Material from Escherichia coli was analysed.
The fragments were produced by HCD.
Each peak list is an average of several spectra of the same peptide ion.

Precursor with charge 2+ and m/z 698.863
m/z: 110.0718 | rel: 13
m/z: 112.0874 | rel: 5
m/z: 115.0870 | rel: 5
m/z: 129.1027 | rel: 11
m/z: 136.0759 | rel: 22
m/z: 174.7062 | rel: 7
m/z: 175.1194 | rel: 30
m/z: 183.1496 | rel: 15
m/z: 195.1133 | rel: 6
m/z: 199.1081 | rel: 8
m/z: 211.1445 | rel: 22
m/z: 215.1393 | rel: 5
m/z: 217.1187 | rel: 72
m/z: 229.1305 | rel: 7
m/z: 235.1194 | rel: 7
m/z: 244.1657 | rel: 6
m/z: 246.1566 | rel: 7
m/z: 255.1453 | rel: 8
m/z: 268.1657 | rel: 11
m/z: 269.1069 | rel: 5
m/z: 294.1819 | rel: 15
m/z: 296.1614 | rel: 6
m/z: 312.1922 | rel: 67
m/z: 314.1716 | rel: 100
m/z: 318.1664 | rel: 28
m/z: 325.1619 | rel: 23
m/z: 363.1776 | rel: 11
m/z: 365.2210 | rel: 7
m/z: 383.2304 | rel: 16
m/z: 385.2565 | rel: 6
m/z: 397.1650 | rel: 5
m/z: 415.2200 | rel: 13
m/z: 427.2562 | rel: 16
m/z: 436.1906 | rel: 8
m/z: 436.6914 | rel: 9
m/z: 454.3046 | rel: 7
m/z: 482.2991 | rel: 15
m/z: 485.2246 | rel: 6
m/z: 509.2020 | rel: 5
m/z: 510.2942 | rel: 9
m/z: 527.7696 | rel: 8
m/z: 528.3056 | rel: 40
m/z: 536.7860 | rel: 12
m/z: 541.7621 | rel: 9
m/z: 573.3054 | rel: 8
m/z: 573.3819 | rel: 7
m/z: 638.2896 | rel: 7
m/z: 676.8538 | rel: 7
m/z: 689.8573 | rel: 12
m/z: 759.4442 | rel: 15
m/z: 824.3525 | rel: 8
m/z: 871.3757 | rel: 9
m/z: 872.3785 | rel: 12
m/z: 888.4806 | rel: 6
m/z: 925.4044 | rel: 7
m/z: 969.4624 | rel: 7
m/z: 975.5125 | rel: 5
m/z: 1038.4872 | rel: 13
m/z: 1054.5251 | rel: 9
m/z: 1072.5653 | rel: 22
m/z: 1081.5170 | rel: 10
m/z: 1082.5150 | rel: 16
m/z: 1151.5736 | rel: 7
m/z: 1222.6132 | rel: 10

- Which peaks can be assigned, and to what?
  - y1+, 175.1194
- b3+, 325.1619
- y10+, 1072.5653
- y7+, 759.4442
- b10+, 1038.4872
- y10++, 536.7860
- parent-H2O++, 689.8573
- b12+, 1222.6132
- b8+, 824.3525
- b9+, 925.4044
- y2+, 246.1566
- b11+, 1151.5736
- y2-NH3+, 229.1305
- b6+, 638.2896
- y8+, 888.4806
- imm. R-NH3, 112.0874
- y9+, 975.5125

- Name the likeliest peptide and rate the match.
  #1 E[Glu->pyro-Glu]GRPSEGETLIAR (very strong)

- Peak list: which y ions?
  y1, y2, y7, y8, y9 and y10.

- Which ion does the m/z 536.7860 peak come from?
  The peak at m/z 536.7860 is y10++: the last 10 residues (PSEGETLIAR), charge 2+.

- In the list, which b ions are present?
  b3, b6, b8, b9, b10, b11 and b12.